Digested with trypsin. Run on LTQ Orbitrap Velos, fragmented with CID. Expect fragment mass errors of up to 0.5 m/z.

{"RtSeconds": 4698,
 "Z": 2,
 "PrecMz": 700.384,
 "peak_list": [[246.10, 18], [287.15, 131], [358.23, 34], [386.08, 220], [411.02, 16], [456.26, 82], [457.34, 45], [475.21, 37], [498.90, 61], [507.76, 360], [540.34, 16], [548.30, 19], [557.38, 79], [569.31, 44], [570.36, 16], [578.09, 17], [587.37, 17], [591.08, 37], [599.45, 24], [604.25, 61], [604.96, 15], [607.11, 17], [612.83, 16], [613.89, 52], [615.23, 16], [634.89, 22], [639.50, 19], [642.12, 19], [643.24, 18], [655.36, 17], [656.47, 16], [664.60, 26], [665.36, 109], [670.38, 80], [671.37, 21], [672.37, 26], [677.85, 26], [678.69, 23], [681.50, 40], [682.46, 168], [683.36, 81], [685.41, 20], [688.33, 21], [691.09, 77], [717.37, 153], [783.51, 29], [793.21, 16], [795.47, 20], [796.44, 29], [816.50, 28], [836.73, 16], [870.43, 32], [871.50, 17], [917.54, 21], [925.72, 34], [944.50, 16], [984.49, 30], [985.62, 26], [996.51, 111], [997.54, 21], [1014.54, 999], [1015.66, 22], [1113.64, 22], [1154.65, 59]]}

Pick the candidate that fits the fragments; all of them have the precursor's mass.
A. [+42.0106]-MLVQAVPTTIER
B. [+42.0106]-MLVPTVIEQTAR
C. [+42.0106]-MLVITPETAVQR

The peptide is [+42.0106]-MLVPTVIEQTAR (B). How many b and y ions match? 8 for A, 17 for B and 8 for C.

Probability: 0.99
Identified fragments: y2 (246.10), b2 (287.15), a3 (358.23), b3 (386.08), y4 (475.21), y9²⁺ (507.76), y10²⁺ (557.38), y5 (604.25), y11²⁺ (613.89), b6-H2O (665.36), y6 (717.37), b7 (796.44), y7 (816.50), y8 (917.54), y9-H2O (996.51), y9 (1014.54), y9 iso1 (1015.66), y10 (1113.64), b10 (1154.65)